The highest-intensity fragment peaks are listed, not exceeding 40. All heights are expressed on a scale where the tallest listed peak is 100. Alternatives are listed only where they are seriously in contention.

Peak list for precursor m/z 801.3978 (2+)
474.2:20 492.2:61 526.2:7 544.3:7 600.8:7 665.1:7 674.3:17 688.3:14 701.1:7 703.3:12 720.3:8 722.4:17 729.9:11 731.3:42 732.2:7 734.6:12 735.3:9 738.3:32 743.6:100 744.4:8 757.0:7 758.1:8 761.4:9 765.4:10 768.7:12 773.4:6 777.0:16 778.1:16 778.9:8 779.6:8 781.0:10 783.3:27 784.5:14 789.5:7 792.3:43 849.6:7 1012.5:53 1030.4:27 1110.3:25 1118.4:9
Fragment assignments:
492.2,y4+
720.3,y6+
849.6,y7+
1110.3,b7+
474.2,y4-H2O+
703.3,y6-NH3+
1118.4,y10-H3PO4+
526.2,b3-H3PO4+
735.3,b4-H2O+
1012.5,b7-H3PO4+
792.3,prec-H2O++
Call: (tmt)-RAS(ph)EELDGLFR
Conf.: 99%
PTMs: a TMT 6/10/11-plex tag on the N-terminus and phosphorylation on S3 | Molecular formula: C63[13C]4H110N18[15N]O24P | Calculated mass: 1600.7813 Da | Precursor mass error: -0.2 ppm | Matched intensity: 35% | Protein match: Myocyte-specific enhancer factor 2D (MEF2D, Q14814) | Location: 119-129 | Organism: Homo sapiens | Observed mass: 1600.781 Da | Stretches of unproven order: R1-E4, L6-D7, G8-R11

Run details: Sample origin: Homo sapiens. Instrument = Orbitrap Fusion. Fragments were measured at unit resolution, so match them within 0.5 m/z.